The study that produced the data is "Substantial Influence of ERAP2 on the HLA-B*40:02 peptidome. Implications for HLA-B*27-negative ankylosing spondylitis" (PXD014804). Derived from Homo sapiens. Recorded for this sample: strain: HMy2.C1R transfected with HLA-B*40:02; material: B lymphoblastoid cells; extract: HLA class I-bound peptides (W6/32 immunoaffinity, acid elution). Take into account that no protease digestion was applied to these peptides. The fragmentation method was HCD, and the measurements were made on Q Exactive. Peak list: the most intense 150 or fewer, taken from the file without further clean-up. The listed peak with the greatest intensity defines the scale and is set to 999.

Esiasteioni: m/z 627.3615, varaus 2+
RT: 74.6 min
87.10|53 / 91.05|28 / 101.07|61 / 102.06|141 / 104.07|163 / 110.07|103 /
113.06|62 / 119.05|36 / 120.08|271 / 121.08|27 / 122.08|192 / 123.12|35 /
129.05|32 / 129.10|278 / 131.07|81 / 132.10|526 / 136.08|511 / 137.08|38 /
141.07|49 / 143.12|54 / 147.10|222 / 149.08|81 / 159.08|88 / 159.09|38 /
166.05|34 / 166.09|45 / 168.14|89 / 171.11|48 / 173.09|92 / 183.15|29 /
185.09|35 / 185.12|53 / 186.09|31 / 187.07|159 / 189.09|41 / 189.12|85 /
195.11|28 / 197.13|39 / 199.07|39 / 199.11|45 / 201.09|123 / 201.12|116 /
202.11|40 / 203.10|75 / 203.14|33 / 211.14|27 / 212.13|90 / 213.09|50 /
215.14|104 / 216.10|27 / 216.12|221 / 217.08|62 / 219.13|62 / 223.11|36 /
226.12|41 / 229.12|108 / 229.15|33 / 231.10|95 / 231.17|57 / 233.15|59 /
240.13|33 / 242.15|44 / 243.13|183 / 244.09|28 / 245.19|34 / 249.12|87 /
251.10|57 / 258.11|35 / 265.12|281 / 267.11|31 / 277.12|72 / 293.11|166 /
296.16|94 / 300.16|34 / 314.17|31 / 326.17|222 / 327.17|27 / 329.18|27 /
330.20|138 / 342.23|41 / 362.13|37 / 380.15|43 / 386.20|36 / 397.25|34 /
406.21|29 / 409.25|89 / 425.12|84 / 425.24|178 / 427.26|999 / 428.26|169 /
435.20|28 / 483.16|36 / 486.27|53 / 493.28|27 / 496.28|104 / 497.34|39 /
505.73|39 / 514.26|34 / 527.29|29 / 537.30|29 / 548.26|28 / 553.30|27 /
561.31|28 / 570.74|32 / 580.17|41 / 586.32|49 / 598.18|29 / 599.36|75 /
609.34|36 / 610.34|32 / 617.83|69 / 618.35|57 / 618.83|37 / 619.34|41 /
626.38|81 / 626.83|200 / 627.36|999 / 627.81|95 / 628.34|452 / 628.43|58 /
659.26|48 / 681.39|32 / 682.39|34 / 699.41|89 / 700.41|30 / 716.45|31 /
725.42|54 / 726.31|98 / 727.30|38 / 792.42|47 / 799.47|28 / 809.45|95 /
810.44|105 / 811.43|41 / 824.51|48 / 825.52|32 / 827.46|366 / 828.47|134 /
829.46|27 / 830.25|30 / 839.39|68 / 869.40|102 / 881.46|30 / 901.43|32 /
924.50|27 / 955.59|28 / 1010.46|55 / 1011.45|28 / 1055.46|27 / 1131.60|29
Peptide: KEQSLLQPPTL
Estimated confidence: 99%
PTMs: none; Theoretical neutral mass: 1252.7027 Da; Precursor mass error: +4.6 ppm; Matched intensity: 33%; Cleavages seen: 7 of 10; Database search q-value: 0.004; Precursor neutral mass: 1252.708 Da; Order not shown by the fragments: K1-Q3, S4-L5
Ions assigned:
y4	427.26
precursor(2+)	627.36
y1	132.10
b7	827.46
y4 iso1	428.26
E immonium	102.06
y3	330.20
b7 iso1	828.47
b7-NH3	810.44
y2-H2O	215.14
b7-H2O	809.45
internal-PPT	296.16
y4-H2O	409.25
b6	699.41
Q immonium	101.07
y2	233.15
b5	586.32
b3	386.20
b2-H2O	240.13
b6 iso1	700.41
y5-H2O	537.30
a7	799.47
internal-QSL	329.18
b10-NH3(2+)	553.30